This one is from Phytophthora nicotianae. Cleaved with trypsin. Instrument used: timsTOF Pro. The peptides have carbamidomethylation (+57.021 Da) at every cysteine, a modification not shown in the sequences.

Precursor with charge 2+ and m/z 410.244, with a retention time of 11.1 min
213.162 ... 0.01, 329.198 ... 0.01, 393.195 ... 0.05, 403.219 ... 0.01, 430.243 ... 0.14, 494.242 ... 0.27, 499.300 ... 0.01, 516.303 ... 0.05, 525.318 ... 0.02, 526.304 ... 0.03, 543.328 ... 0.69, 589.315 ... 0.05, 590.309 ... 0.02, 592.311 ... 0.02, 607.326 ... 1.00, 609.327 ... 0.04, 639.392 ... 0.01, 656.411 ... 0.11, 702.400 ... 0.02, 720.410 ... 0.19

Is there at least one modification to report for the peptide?
Yes. On the peptide: oxidation on M6.

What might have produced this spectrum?
VILTAM[Oxidation]R (99%)

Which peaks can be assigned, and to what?
607.33	y5
543.33	y5-64
494.24	y4
720.41	y6
430.24	y4-64
656.41	y6-64
589.32	y5-18
393.20	y3
702.40	y6-18
213.16	b2
329.20	y3-64

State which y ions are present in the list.
y3, y4, y5 and y6.

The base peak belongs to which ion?
Peak at m/z 607.326, assigned y5: the last 5 residues (LTAMR), charge 1+.

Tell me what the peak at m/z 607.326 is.
That peak, m/z 607.326, is y5: the last 5 residues (LTAMR), charge 1+.